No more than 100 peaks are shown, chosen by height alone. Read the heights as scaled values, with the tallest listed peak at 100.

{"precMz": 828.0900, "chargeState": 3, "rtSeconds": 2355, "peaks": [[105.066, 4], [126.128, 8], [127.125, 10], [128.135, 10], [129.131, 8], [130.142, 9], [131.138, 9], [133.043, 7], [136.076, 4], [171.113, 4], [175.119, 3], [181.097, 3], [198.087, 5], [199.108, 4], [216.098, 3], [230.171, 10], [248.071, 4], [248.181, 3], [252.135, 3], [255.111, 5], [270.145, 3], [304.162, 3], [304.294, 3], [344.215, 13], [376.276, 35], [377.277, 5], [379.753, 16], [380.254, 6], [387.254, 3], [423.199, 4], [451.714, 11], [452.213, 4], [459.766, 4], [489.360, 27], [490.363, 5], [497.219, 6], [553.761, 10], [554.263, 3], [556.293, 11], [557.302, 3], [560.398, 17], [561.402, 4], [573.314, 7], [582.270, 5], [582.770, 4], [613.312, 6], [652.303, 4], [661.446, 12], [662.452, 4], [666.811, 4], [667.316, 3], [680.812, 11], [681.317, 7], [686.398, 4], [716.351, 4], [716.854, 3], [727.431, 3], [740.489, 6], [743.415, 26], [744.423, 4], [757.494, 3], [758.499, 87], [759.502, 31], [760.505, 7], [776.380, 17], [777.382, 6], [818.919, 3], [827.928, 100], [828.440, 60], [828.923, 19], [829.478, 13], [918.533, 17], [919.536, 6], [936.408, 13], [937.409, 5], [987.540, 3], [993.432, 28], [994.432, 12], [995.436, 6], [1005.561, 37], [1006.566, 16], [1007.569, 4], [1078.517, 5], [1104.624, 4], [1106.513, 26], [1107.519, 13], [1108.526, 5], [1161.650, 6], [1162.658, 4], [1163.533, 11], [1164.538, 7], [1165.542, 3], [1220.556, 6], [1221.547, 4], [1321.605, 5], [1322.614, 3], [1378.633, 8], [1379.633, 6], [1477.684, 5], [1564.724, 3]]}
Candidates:
* (+229.16)-NPDGYC(+57.02)GLGGTGVSC(+57.02)PTAIK(+229.16)	99%
Modified residues: a TMT 6/10/11-plex tag on the N-terminus, carbamidomethylation on C6, carbamidomethylation on C15 and a TMT 6/10/11-plex tag on K20
Theoretical neutral mass: 2481.2398 Da
Precursor mass error: +3.4 ppm
Explained intensity: 66%
Bonds covered: 18 of 19
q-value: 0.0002
Observed mass: 2481.248 Da
Stretches of unproven order: P2-D3
Peak assignments:
376.276,y1
489.360,y2
560.398,y3
661.446,y4
758.499,y5
379.753,y5(2+)
918.533,y6
459.766,y6(2+)
1005.561,y7
1104.624,y8
1161.650,y9
344.215,b1
556.293,b3
613.312,b4
776.380,b5
936.408,b6
993.432,b7
1106.513,b8
1163.533,b9
1220.556,b10
1321.605,b11
1378.633,b12
1477.684,b13
1564.724,b14
740.489,y5-18
987.540,y7-18
1078.517,a8
171.113,int GL
181.097,int PT-18
198.087,int GGT-18
199.108,int PT
216.098,int GGT
248.071,int SC(+57.02)
252.135,int PTA-18
270.145,int PTA
133.043,imm. C(cam)
136.076,imm. Y
230.171,intact tag
126.128,tag reporter
127.125,tag reporter
128.135,tag reporter
129.131,tag reporter
130.142,tag reporter
131.138,tag reporter
377.277,y1+i
380.254,y5(2+)+i
490.363,y2+i
561.402,y3+i
662.452,y4+i
759.502,y5+i
760.505,y5+2i
777.382,b5+i
919.536,y6+i
937.409,b6+i
994.432,b7+i
995.436,b7+2i
1006.566,y7+i
1007.569,y7+2i
1107.519,b8+i
1108.526,b8+2i
1162.658,y9+i
1164.538,b9+i
1165.542,b9+2i
1322.614,b11+i
1379.633,b12+i

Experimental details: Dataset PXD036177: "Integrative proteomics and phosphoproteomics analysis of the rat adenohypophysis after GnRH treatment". This one is from Rattus norvegicus. Conditions of this sample: material: adenohypophysis; multiplexed conditions: negative control and GnRH (gonadorelin) treated. The digestion used trypsin. MS instrument: Q Exactive HF | fragmentation: HCD.